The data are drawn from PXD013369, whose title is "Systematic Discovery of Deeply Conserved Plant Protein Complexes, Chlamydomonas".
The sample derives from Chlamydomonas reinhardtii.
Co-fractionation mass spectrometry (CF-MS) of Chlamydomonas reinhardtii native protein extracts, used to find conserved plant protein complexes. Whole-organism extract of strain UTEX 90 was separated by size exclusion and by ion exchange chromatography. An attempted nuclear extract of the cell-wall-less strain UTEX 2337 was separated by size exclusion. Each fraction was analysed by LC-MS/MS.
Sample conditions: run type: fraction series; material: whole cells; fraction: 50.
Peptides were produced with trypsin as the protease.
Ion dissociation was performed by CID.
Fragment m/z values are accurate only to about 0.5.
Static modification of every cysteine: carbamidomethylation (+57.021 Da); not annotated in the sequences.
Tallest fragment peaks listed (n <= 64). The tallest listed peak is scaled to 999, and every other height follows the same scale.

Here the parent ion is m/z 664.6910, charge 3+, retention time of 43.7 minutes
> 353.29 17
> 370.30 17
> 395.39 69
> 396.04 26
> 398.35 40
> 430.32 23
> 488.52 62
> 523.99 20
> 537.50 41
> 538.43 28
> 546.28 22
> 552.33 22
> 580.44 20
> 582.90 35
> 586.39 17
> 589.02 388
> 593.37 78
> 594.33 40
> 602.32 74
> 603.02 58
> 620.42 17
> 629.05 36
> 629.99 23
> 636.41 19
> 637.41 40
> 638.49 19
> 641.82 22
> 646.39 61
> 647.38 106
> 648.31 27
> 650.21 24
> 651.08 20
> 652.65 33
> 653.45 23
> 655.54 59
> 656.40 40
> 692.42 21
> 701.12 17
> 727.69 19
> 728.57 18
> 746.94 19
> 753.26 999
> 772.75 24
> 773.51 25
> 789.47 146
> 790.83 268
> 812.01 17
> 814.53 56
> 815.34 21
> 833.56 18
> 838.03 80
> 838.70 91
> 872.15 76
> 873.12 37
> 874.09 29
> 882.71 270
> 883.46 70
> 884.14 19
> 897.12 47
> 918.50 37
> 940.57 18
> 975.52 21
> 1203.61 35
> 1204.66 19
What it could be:
* LDPVIHGTLQEPVYTGPR: 99%
Calculated mass: 1991.0476 Da
Explained intensity: 30%
Backbone bonds with an ion: 7 of 17
Observed mass: 1991.051 Da
Order not fixed by the main ion series: L1-D2, P3-T8, L9-Q10, T15-R18
Assignments:
| m/z | ion |
|---|---|
| 430.32 | y4 |
| 593.37 | y5 |
| 692.42 | y6 |
| 789.47 | y7 |
| 918.50 | y8 |
| 580.44 | y10(2+) |
| 882.71 | y16(2+) |
| 589.02 | y16(3+) |
| 1203.61 | b11 |
| 602.32 | b11(2+) |
| 647.38 | a6 |
| 594.33 | y5+i |
| 1204.66 | b11+i |